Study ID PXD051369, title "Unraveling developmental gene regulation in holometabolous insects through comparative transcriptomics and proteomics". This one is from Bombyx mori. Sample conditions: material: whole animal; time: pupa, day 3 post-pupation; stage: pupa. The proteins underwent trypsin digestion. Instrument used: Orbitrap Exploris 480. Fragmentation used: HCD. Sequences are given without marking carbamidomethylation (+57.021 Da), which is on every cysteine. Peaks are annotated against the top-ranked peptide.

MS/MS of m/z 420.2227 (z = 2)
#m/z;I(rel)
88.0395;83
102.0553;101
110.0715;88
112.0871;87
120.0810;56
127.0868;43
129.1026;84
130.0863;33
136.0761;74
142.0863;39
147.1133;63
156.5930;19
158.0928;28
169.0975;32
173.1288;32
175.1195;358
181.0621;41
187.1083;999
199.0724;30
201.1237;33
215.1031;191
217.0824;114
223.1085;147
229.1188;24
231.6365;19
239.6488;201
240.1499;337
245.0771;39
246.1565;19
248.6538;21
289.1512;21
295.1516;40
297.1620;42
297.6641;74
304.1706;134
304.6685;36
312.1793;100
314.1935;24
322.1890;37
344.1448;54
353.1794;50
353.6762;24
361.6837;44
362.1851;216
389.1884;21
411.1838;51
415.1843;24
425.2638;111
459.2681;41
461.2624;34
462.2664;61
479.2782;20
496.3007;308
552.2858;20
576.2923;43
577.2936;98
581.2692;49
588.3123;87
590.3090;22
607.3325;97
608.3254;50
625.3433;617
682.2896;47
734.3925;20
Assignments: y1 (175.1195), y2 (312.1793), y3 (425.2638), y4 (496.3007), y4^2 (248.6538), y5 (625.3433), b2 (215.1031), b3 (344.1448), b4 (415.1843), y1-17 (158.0928), y2-17 (295.1516), y4-17 (479.2782), y5-18 (607.3325), y5-18^2 (304.1706), a1 (88.0395), a2 (187.1083), VE-28 internal (201.1237), VE internal (229.1188), ALH internal (322.1890), immonium E (102.0553), immonium H (110.0715), immonium R-17 (112.0871)
Candidates, best first:
#1 DVEALHR: 98%
PTMs: none | Elemental formula: C35H58N12O12 | Theoretical neutral mass: 838.4297 Da | Error: +1.3 ppm | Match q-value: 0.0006 | Measured neutral mass: 838.431 Da | Stretches of unproven order: D1-V2